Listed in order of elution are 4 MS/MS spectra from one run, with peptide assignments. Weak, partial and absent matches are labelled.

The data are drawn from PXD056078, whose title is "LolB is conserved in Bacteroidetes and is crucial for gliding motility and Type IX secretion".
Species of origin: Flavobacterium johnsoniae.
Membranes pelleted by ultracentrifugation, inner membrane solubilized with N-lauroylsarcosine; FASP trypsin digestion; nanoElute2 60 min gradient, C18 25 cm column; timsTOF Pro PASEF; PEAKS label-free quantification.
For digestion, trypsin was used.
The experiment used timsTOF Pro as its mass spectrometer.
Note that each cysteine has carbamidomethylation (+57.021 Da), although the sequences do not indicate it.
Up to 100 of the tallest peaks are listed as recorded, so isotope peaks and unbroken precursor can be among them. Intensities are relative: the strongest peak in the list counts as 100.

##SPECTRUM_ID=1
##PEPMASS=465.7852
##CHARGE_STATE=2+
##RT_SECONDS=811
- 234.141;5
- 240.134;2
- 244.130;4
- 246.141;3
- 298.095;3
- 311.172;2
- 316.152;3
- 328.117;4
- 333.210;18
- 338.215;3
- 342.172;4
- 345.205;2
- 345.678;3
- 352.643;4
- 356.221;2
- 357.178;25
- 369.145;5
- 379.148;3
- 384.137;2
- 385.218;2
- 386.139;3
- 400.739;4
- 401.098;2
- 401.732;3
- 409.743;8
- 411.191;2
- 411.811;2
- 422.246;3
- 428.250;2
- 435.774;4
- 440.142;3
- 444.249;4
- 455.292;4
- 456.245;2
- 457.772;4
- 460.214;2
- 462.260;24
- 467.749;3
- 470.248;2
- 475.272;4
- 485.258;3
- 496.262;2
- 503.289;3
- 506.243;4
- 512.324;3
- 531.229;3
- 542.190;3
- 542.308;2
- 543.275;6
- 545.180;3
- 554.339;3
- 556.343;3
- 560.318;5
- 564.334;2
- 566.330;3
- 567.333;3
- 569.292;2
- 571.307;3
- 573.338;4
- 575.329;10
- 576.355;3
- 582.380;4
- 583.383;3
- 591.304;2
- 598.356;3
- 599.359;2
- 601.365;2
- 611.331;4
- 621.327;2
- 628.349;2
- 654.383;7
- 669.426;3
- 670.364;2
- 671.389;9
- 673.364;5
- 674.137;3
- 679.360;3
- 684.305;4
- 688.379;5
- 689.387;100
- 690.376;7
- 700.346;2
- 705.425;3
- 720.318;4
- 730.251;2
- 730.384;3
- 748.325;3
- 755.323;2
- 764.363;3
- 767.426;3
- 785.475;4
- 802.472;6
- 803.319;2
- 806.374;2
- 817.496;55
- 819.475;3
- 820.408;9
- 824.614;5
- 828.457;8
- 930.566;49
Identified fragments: 234.14 y2, 333.21 y3, 338.22 b3-H2O, 356.22 b3, 357.18 internal NIE, 444.25 y4-H2O, 456.25 internal NIEV, 462.26 y4, 575.33 y5, 598.36 b5, 599.36 b5 isotope, 689.39 y6, 767.43 b7-NH3
Peptide: LKNIEVSK (60%)

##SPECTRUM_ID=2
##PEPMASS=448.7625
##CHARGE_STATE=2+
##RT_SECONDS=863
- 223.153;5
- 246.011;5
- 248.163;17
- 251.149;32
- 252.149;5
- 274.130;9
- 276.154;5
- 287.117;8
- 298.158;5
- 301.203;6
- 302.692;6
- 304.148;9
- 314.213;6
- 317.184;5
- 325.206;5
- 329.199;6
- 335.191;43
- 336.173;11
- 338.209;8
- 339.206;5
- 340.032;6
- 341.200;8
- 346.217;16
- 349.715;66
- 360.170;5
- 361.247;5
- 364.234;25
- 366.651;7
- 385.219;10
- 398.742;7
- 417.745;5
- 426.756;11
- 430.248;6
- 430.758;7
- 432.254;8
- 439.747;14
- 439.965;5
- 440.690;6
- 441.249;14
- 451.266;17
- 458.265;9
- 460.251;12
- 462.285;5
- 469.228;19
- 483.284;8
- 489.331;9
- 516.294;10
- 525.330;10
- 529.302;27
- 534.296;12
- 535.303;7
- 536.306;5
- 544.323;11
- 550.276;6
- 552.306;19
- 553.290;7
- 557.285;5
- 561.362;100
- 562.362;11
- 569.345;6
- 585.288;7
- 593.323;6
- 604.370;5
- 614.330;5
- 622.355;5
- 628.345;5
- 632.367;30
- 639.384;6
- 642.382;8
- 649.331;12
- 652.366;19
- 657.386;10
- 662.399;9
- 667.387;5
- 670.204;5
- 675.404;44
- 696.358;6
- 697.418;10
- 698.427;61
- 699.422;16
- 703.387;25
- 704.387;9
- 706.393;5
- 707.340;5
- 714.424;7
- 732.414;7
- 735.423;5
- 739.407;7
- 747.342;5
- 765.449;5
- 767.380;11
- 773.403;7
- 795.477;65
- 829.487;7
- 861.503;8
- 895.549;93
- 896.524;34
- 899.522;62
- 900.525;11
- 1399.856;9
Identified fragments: 248.16 y2, 317.18 y3-H2O, 335.19 y3, 336.17 b3, 341.20 y6-NH3²⁺, 349.72 y6²⁺, 364.23 internal HII, 451.27 internal HIIS, 544.32 b5-H2O, 561.36 y5, 562.36 y5 isotope, 698.43 y6, 732.41 b7-H2O, 795.48 y7, 896.52 p
Peptide: TPHIISTK (65%)

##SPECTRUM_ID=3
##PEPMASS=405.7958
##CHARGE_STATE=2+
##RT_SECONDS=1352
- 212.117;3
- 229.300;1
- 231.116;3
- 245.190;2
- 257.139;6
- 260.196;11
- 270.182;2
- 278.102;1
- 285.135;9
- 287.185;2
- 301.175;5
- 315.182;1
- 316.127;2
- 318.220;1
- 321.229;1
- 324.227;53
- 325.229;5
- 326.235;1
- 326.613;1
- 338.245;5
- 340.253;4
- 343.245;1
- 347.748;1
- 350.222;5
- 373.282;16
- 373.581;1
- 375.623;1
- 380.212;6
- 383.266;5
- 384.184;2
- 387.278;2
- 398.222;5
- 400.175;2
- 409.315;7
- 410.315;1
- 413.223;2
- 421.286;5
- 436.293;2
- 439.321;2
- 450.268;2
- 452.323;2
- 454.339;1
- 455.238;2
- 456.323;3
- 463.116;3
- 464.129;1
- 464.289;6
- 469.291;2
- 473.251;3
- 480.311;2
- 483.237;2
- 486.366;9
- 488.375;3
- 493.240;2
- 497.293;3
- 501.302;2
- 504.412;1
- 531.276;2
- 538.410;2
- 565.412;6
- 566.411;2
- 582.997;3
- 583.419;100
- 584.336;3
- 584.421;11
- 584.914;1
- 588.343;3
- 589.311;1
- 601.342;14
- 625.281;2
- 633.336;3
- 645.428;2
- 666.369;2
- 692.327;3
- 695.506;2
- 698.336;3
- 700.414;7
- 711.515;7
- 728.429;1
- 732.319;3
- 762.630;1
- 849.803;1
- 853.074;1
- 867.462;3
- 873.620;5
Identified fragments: 260.20 y2, 324.23 b6-NH3²⁺, 347.75 y6-NH3²⁺, 373.28 y3, 421.29 b4-NH3, 452.32 internal KPIL, 486.37 y4, 583.42 y5, 584.42 y5 isotope, 711.52 y6
Peptide: VKPILLK (85%)
Intensity explained: 51% | Source protein: Dihydroorotate dehydrogenase (quinone) (pyrD, A5FHT2) | Organism: Flavobacterium johnsoniae

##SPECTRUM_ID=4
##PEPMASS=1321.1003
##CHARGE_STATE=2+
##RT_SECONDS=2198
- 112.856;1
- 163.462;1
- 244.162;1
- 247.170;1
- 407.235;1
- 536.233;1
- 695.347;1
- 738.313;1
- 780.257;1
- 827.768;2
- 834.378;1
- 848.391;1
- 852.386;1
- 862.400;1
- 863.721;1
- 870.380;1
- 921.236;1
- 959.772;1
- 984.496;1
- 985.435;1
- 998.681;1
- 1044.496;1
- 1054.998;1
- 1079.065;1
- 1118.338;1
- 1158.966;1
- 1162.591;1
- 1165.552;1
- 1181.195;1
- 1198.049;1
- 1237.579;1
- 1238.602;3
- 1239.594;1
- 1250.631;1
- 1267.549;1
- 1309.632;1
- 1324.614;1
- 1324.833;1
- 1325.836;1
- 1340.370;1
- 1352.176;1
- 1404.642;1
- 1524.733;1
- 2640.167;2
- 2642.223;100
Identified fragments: -
Peptide: none found